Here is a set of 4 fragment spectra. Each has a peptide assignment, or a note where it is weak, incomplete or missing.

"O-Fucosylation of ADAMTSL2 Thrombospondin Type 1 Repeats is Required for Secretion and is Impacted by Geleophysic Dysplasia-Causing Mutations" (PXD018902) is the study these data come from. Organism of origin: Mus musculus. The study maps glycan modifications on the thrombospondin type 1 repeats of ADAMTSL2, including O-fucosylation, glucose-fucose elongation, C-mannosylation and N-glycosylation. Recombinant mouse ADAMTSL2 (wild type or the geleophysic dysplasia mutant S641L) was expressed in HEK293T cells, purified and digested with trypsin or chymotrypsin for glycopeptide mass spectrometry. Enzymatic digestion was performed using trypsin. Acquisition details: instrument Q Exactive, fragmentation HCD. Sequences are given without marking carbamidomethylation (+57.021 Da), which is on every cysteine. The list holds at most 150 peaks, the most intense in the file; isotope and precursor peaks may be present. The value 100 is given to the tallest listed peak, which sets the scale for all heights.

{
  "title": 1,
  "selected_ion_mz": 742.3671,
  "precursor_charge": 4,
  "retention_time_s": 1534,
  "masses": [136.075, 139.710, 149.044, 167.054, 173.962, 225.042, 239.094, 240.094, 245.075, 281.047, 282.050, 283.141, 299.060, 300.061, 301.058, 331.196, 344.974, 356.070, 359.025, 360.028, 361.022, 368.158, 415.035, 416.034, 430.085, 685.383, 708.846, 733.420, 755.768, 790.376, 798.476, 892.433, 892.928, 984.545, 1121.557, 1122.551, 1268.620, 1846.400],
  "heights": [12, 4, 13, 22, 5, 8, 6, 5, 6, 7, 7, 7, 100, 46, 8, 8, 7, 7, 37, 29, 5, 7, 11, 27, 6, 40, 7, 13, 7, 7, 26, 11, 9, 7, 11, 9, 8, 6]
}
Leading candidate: KSADVLALADEAGFYFFNGNYKVDSPK, probability 60%; something else, probability 40%
Fragment matches: 136.075 imm. Y; 331.196 y3; 368.158 internal GFY; 685.383 b7; 798.476 b8; 984.545 b10; 1121.557 y10; 1122.551 y10 isotope; 1268.620 y11

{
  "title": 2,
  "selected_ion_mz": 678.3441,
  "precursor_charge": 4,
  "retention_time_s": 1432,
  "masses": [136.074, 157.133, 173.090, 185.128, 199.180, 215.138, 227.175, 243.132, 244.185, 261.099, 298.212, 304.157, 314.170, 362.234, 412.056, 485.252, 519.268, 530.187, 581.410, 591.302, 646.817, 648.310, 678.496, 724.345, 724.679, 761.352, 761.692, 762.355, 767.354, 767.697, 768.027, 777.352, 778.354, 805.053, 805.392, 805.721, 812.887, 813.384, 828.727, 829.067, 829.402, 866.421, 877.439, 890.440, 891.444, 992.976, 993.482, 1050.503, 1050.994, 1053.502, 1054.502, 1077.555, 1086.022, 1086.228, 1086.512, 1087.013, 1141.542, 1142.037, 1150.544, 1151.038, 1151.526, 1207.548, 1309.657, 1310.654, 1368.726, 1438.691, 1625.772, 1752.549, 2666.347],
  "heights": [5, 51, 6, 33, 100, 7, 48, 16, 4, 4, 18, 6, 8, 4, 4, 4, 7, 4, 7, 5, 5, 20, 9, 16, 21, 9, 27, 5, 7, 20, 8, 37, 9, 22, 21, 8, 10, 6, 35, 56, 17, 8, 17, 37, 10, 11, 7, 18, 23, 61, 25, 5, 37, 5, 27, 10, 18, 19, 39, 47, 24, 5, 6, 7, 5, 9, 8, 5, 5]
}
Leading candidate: ILALEADMTKWEQKYLEENVMR, probability 99%
Modified residues: none; Monoisotopic mass: 2709.3506 Da; Bonds covered: 16 of 21
Fragment matches: 136.074 imm. Y; 157.133 internal LA-CO; 185.128 internal LA; 199.180 a2; 215.138 internal LE-CO; 227.175 b2; 243.132 internal LE; 298.212 b3; 314.170 internal ALE; 519.268 y4; 591.302 y9(2+); 646.817 y10-NH3(2+); 648.310 y5; 724.345 y17(3+); 724.679 y17(3+) isotope; 767.354 y18(3+); 777.352 y6; 778.354 y6 isotope; 805.053 y19(3+); 805.392 y19(3+) isotope; 805.721 y19(3+) 2nd isotope; 812.887 y12(2+); 813.384 y12(2+) isotope; 828.727 y20(3+); 829.067 y20(3+) isotope; 829.402 y20(3+) 2nd isotope; 866.421 y21(3+); 890.440 y7; 891.444 y7 isotope; 992.976 y15(2+); 993.482 y15(2+) isotope; 1050.503 y16(2+); 1053.502 y8; 1054.502 y8 isotope; 1086.022 y17(2+); 1141.542 y18-H2O(2+); 1142.037 y18-H2O(2+) isotope; 1150.544 y18(2+); 1151.038 y18(2+) isotope; 1309.657 y10; 1310.654 y10 isotope; 1438.691 y11

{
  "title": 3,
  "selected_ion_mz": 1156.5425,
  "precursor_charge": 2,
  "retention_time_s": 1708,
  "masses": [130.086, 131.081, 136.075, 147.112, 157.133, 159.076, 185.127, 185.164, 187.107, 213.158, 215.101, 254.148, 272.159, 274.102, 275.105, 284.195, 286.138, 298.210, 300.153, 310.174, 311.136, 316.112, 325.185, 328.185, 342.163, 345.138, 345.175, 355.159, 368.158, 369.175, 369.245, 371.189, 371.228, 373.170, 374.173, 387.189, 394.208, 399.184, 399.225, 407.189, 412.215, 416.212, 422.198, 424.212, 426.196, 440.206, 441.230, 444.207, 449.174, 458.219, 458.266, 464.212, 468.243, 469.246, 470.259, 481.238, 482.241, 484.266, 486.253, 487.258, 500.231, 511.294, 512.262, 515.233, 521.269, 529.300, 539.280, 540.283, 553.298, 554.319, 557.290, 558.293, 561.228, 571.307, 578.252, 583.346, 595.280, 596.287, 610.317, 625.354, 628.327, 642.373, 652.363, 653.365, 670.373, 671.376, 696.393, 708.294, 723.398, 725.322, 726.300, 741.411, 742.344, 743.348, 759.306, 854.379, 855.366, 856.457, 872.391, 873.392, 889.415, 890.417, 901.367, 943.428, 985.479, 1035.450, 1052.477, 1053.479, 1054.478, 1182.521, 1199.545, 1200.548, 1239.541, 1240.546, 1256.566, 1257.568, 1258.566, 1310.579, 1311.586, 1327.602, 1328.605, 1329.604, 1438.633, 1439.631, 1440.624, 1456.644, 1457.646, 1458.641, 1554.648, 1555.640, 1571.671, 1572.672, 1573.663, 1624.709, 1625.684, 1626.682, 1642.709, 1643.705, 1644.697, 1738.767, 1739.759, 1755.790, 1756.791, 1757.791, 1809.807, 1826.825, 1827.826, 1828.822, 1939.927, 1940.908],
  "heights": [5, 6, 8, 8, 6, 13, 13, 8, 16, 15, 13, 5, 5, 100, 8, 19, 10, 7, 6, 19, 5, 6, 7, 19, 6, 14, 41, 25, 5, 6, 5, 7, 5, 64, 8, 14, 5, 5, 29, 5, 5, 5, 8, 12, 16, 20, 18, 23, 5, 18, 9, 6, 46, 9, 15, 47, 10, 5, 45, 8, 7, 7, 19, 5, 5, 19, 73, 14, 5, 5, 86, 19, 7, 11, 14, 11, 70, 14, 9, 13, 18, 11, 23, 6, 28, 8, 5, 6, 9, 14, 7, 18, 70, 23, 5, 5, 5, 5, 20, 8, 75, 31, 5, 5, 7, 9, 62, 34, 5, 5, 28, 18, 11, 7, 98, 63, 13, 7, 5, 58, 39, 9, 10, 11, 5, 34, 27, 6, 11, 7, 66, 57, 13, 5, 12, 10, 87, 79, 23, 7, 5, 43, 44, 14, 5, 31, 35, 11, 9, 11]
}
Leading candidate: SADVLALADEAGFYFFNGNYK, probability 99%
Modified residues: none; Monoisotopic mass: 2311.0797 Da; Bonds covered: 19 of 20
Fragment matches: 130.086 y1-NH3; 131.081 a2; 136.075 imm. Y; 147.112 y1; 157.133 internal LA-CO; 159.076 b2; 185.127 internal LA; 185.164 internal VL-CO; 187.107 internal DV-CO; 213.158 internal VL; 215.101 internal DV; 274.102 b3; 275.105 b3 isotope; 284.195 internal VLA; 286.138 internal ADV; 298.210 internal LAL; 300.153 internal LAD; 310.174 y2; 311.136 internal FY; 316.112 internal ADE; 328.185 internal DVL; 345.175 a4; 355.159 b4-H2O; 368.158 internal GFY; 369.245 internal LALA; 371.189 internal ALAD; 373.170 b4; 374.173 b4 isotope; 407.189 y3-NH3; 424.212 y3; 449.174 internal NGNY; 464.212 y4-NH3; 468.243 b5-H2O; 469.246 b5-H2O isotope; 481.238 y4; 482.241 y4 isotope; 486.253 b5; 487.258 b5 isotope; 539.280 b6-H2O; 540.283 b6-H2O isotope; 557.290 b6; 558.293 b6 isotope; 578.252 y5-NH3; 595.280 y5; 596.287 y5 isotope; 652.363 b7-H2O; 653.365 b7-H2O isotope; 670.373 b7; 671.376 b7 isotope; 723.398 b8-H2O; 725.322 y6-NH3; 741.411 b8; 742.344 y6; 743.348 y6 isotope; 872.391 y7-NH3; 873.392 y7-NH3 isotope; 889.415 y7; 890.417 y7 isotope; 985.479 b10; 1035.450 y8-NH3; 1052.477 y8; 1053.479 y8 isotope; 1054.478 y8 2nd isotope; 1182.521 y9-NH3; 1199.545 y9; 1200.548 y9 isotope; 1239.541 y10-NH3; 1240.546 y10-NH3 isotope; 1256.566 y10; 1257.568 y10 isotope; 1258.566 y10 2nd isotope; 1310.579 y11-NH3; 1311.586 y11-NH3 isotope; 1327.602 y11; 1328.605 y11 isotope; 1329.604 y11 2nd isotope; 1438.633 y12-H2O; 1439.631 y12-NH3; 1440.624 y12-NH3 isotope; 1456.644 y12; 1457.646 y12 isotope; 1458.641 y12 2nd isotope; 1554.648 y13-NH3; 1555.640 y13-NH3 isotope; 1571.671 y13; 1572.672 y13 isotope; 1573.663 y13 2nd isotope; 1624.709 y14-H2O; 1625.684 y14-NH3; 1626.682 y14-NH3 isotope; 1642.709 y14; 1643.705 y14 isotope; 1644.697 y14 2nd isotope; 1738.767 y15-NH3; 1739.759 y15-NH3 isotope; 1755.790 y15; 1756.791 y15 isotope; 1757.791 y15 2nd isotope; 1809.807 y16-NH3; 1826.825 y16; 1827.826 y16 isotope; 1828.822 y16 2nd isotope; 1939.927 y17

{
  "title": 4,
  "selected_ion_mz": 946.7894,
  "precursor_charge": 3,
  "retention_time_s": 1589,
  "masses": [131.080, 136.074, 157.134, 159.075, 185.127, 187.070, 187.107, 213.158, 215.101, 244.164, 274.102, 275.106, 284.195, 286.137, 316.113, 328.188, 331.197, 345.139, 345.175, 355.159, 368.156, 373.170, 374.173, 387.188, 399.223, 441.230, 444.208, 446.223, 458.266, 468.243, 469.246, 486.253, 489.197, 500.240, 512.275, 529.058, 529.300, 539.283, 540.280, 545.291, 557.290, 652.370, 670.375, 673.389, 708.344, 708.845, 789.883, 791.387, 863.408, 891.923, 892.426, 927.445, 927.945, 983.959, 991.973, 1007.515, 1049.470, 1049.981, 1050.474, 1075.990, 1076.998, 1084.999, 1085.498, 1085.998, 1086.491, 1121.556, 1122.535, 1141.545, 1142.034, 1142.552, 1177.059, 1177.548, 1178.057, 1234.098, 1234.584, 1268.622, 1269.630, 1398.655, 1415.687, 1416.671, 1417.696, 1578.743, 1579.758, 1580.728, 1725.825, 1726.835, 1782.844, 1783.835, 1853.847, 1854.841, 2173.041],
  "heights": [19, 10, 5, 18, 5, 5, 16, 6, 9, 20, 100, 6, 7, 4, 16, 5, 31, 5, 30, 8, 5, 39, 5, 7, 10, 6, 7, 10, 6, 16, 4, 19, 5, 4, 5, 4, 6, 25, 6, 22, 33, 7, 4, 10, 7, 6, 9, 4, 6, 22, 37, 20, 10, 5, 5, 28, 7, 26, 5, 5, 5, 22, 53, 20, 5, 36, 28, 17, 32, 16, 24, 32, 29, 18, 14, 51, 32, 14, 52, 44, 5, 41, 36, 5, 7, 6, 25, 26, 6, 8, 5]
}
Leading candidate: SADVLALADEAGFYFFNGNYKVDSPK, probability 99%
Modified residues: none; Monoisotopic mass: 2837.3548 Da; Bonds covered: 21 of 25
Fragment matches: 131.080 a2; 136.074 imm. Y; 157.134 internal LA-CO; 159.075 b2; 185.127 internal LA; 187.070 internal AD; 213.158 internal VL; 215.101 y4-NH3(2+); 244.164 y2; 274.102 b3; 275.106 b3 isotope; 284.195 internal VLA; 286.137 internal ADV; 316.113 internal ADE; 328.188 y6-H2O(2+); 331.197 y3; 345.175 a4; 355.159 b4-H2O; 368.156 internal GFY; 373.170 b4; 374.173 b4 isotope; 399.223 internal ADVL; 446.223 y4; 468.243 b5-H2O; 469.246 b5-H2O isotope; 486.253 b5; 529.300 a6; 539.283 b6-H2O; 545.291 y5; 557.290 b6; 652.370 b7-H2O; 670.375 b7; 673.389 y6; 708.344 y12(2+); 708.845 y12(2+) isotope; 789.883 y13(2+); 863.408 y14(2+); 891.923 y15(2+); 892.426 y15(2+) isotope; 927.445 y16(2+); 927.945 y16(2+) isotope; 991.973 y17(2+); 1007.515 y9; 1049.470 y18(2+); 1075.990 y19-H2O(2+); 1084.999 y19(2+); 1085.498 y19(2+) isotope; 1085.998 y19(2+) 2nd isotope; 1086.491 y19(2+) 3rd isotope; 1121.556 y10; 1141.545 y20(2+); 1177.059 y21(2+); 1268.622 y11; 1269.630 y11 isotope; 1398.655 y12-NH3; 1415.687 y12; 1578.743 y13; 1579.758 y13 isotope; 1725.825 y14; 1726.835 y14 isotope; 1782.844 y15; 1783.835 y15 isotope